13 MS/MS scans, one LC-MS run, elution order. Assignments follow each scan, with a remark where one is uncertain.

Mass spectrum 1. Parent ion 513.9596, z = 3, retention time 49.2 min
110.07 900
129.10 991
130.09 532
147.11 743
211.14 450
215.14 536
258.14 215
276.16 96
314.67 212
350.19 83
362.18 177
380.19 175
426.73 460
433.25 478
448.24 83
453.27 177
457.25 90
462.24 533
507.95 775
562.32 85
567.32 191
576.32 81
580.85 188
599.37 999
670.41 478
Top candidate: ELHKGAPHAPLIEK (confidence 45%) / ELHKGAPHAPLLEK (confidence 45%)
The sequence fits with Ile and with Leu.
Annotation, assuming the first:
* 110.07 = H immonium
* 129.10 = y(1)-H2O
* 130.09 = y(1)-NH3
* 147.11 = y(1)
* 211.14 = internal PL
* 215.14 = a(2)
* 258.14 = y(2)-H2O
* 276.16 = y(2)
* 362.18 = b(3)-H2O
* 380.19 = b(3)
* 426.73 = b(8)-H2O++
* 433.25 = y(12)+++
* 453.27 = internal PLIE
* 462.24 = b(9)-H2O++
* 507.95 = precursor-H2O+++
* 567.32 = b(11)-H2O++
* 576.32 = b(11)++
* 580.85 = y(11)++
* 599.37 = y(5)
* 670.41 = y(6)

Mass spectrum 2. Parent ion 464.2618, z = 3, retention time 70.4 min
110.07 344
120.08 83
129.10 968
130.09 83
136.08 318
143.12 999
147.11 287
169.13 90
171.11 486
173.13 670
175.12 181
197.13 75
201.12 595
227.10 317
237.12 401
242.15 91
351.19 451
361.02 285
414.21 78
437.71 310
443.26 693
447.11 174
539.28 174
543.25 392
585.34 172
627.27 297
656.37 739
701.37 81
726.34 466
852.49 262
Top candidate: AVAAPEPVAAAPQAK (confidence 99%)
Annotation:
* 129.10 = y(1)-H2O
* 130.09 = y(1)-NH3
* 143.12 = a(2)
* 147.11 = y(1)
* 169.13 = internal PV-CO
* 171.11 = b(2)
* 197.13 = internal PV
* 201.12 = y(2)-NH3
* 227.10 = internal PE
* 242.15 = b(3)
* 443.26 = y(4)
* 539.28 = b(6)
* 585.34 = y(6)
* 656.37 = y(7)
* 852.49 = y(9)

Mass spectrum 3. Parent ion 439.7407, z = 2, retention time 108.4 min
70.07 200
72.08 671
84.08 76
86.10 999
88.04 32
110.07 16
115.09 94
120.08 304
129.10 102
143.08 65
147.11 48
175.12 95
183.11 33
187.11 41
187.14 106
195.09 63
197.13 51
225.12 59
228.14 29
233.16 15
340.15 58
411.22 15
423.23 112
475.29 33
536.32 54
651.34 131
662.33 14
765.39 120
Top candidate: LNDLFTR (confidence 98%)
Annotation:
* 86.10 = L/I immonium
* 88.04 = D immonium
* 120.08 = F immonium
* 175.12 = y(1)
* 228.14 = b(2)
* 423.23 = y(3)
* 536.32 = y(4)
* 651.34 = y(5)
* 765.39 = y(6)

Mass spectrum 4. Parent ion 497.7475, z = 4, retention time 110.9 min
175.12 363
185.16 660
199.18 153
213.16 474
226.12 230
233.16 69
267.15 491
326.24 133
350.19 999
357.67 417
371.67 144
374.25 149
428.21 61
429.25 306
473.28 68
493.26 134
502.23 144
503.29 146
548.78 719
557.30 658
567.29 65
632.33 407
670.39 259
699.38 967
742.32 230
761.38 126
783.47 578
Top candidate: (-17.03)-QLHNEHILQMEEEAKR (confidence 99%)
Annotation:
* 175.12 = y(1)
* 371.67 = b(6)++
* 374.25 = y(3)
* 428.21 = b(7)++
* 502.23 = y(8)-NH3++
* 503.29 = y(4)
* 548.78 = b(9)++
* 567.29 = y(9)++
* 632.33 = y(5)
* 742.32 = b(6)
* 761.38 = y(6)

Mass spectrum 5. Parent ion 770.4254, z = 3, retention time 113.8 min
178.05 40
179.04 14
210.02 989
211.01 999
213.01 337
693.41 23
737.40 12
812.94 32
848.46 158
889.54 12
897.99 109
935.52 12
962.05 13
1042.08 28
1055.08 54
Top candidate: VTADKVAAISTEAYPVPAPRPR (confidence 90%)
Annotation:
* 693.41 = y(6)
* 737.40 = y(21)+++
* 812.94 = y(15)++
* 848.46 = y(16)++
* 889.54 = y(8)
* 897.99 = y(17)++
* 962.05 = y(18)++
* 1055.08 = y(20)++

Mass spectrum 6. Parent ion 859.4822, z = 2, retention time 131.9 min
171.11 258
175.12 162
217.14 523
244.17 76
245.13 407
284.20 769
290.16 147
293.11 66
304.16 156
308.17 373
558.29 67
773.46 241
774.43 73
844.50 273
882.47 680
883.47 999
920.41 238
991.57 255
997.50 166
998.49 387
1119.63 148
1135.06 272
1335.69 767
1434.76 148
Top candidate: AVIVSEQFAGLNSVKR (confidence 95%) / AVLVSEQFAGLNSVKR (confidence 5%)
The sequence fits with Ile and with Leu.
Annotation, assuming the first:
* 171.11 = b(2)
* 175.12 = y(1)
* 284.20 = b(3)
* 773.46 = y(7)
* 774.43 = y(14)++
* 844.50 = y(8)
* 991.57 = y(9)
* 1119.63 = y(10)
* 1335.69 = y(12)
* 1434.76 = y(13)

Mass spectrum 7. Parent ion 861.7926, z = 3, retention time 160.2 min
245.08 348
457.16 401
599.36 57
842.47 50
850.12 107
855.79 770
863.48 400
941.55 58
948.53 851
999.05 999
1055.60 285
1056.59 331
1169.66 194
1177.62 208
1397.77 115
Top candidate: QTDELTGLTNIEVLDVKDRPAAGK (confidence 90%)
Annotation:
* 245.08 = internal DE
* 457.16 = b(4)-NH3
* 599.36 = y(6)
* 842.47 = y(8)
* 855.79 = precursor-H2O+++
* 863.48 = y(16)++
* 941.55 = y(9)
* 948.53 = y(18)++
* 999.05 = y(19)++
* 1055.60 = y(20)++
* 1056.59 = y(10)
* 1169.66 = y(11)
* 1177.62 = y(22)++
* 1397.77 = y(13)

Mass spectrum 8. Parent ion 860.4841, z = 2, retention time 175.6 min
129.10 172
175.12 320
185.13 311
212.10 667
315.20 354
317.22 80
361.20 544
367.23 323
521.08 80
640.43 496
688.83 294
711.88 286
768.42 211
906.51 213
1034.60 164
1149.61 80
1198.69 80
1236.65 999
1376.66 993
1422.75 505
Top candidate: ALISVSDKTGILEFAR (confidence 99%)
Annotation:
* 175.12 = y(1)
* 185.13 = b(2)
* 367.23 = b(4)-H2O
* 711.88 = y(13)++
* 768.42 = y(14)++
* 906.51 = y(8)
* 1034.60 = y(9)
* 1149.61 = y(10)
* 1198.69 = b(12)
* 1236.65 = y(11)
* 1422.75 = y(13)

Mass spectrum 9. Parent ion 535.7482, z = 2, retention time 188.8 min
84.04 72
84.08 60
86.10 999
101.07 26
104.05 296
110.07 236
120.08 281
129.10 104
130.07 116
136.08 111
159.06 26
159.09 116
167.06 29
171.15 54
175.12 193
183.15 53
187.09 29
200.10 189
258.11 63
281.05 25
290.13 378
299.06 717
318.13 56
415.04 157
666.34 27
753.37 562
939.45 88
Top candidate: MWSFSAWR (confidence 99%)
Annotation:
* 104.05 = M immonium
* 120.08 = F immonium
* 159.09 = W immonium
* 175.12 = y(1)
* 290.13 = a(2)
* 318.13 = b(2)
* 666.34 = y(5)
* 753.37 = y(6)
* 939.45 = y(7)

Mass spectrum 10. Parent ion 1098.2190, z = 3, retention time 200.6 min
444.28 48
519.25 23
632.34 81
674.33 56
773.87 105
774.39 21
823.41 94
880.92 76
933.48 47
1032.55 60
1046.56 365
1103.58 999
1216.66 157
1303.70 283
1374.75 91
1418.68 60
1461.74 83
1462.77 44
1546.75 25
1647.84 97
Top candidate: AEAGIHPSAVVAEDAQVDASASIGPFAVIESGAR (confidence 90%)
Annotation:
* 519.25 = y(5)
* 632.34 = y(6)
* 674.33 = b(14)++
* 773.87 = b(16)++
* 823.41 = b(17)++
* 880.92 = b(18)++
* 933.48 = b(10)
* 1032.55 = b(11)
* 1046.56 = y(10)
* 1103.58 = b(12)
* 1216.66 = y(12)
* 1303.70 = y(13)
* 1374.75 = y(14)
* 1418.68 = b(15)
* 1461.74 = y(15)
* 1546.75 = b(16)
* 1647.84 = y(17)

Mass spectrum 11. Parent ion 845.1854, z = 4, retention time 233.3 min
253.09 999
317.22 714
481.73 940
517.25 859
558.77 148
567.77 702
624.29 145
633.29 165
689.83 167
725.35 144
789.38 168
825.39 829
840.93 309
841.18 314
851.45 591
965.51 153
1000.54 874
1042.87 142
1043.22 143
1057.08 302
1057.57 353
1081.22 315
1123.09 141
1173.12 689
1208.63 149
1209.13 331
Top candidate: HDIMGSIAHATMLAQVGVLSDAERDTIIDGLK (confidence 90%)
Annotation:
* 253.09 = b(2)
* 317.22 = y(3)
* 481.73 = b(9)++
* 517.25 = b(10)++
* 558.77 = b(11)-H2O++
* 567.77 = b(11)++
* 624.29 = b(12)-H2O++
* 633.29 = b(12)++
* 689.83 = b(13)++
* 725.35 = b(14)++
* 789.38 = b(15)++
* 825.39 = b(8)
* 840.93 = precursor-NH3++++
* 841.18 = precursor-NH3++++ 13C
* 851.45 = y(16)++
* 1000.54 = y(19)++
* 1057.08 = y(20)++
* 1173.12 = y(22)++
* 1208.63 = y(23)++
* 1209.13 = y(23)++ 13C

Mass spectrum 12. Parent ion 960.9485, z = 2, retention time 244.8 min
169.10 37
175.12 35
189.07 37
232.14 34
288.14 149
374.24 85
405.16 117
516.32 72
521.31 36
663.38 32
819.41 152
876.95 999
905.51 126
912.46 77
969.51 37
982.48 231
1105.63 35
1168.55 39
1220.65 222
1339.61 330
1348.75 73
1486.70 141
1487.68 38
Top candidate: MGVFFGNWYSQMLQGR (confidence 85%) / MGVFFGNWYSQMIQGR (confidence 10%)
The sequence fits with Ile and with Leu.
Annotation, assuming the first:
* 175.12 = y(1)
* 189.07 = b(2)
* 232.14 = y(2)
* 288.14 = b(3)
* 819.41 = y(7)
* 982.48 = y(8)
* 1168.55 = y(9)
* 1339.61 = y(11)
* 1486.70 = y(12)

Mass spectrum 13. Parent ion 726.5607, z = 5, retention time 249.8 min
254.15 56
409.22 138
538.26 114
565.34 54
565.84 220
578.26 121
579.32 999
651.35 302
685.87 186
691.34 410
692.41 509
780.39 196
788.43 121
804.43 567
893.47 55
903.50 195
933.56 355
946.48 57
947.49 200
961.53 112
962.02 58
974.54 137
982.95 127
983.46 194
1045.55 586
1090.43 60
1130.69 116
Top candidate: IENPHLWDAAMKEEATQMILQGTQLEIEYAR (confidence 60%)
Annotation:
* 409.22 = y(3)
* 538.26 = y(4)
* 651.35 = y(5)
* 780.39 = y(6)
* 893.47 = y(7)
* 947.49 = y(16)++
* 982.95 = b(17)++
* 983.46 = b(17)++ 13C

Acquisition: The sample was obtained from Pseudomonas putida KT2440. The sample: strain: PaW85 (KT2440 isogenic); material: whole cells; genotype: rluA deletion; medium: M9 glucose + casamino acids; time: mid-log phase. The proteins had been digested by trypsin. Instrument used: LTQ Orbitrap XL.